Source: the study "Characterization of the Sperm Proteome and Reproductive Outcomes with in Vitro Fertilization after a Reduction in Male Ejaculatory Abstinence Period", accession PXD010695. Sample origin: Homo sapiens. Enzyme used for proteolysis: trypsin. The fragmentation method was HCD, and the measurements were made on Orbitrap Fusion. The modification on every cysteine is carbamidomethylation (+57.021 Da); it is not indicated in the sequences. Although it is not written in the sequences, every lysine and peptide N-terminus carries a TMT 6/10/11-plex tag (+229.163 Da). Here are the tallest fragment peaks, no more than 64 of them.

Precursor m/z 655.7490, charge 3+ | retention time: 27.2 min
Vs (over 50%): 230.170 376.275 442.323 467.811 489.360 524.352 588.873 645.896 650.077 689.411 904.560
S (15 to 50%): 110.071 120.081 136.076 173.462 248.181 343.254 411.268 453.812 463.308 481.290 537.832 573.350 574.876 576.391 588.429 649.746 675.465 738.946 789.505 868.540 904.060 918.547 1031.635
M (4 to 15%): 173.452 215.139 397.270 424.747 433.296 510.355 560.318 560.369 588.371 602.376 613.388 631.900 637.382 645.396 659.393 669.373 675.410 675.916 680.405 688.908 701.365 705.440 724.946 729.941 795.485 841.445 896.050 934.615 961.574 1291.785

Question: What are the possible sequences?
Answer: SKFLLENSVLK
Estimated confidence: firm, 99%
Alternatives: none

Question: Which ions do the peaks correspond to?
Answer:
376.275,y1
489.360,y2
588.429,y3
675.465,y4
789.505,y5
918.547,y6
1031.635,y7
1291.785,y9
411.268,b3++
934.615,b4
467.811,b4++
524.352,b5++
588.873,b6++
645.896,b7++
689.411,b8++
738.946,b9++
795.485,b10++
637.382,b7-NH3++
680.405,b8-H2O++
729.941,b9-H2O++
649.746,precursor-H2O+++
650.077,precursor-NH3+++
120.081,imm F
230.170,tag ion

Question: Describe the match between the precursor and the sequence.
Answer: -1.4 ppm, based on a calculated m/z of 655.7499.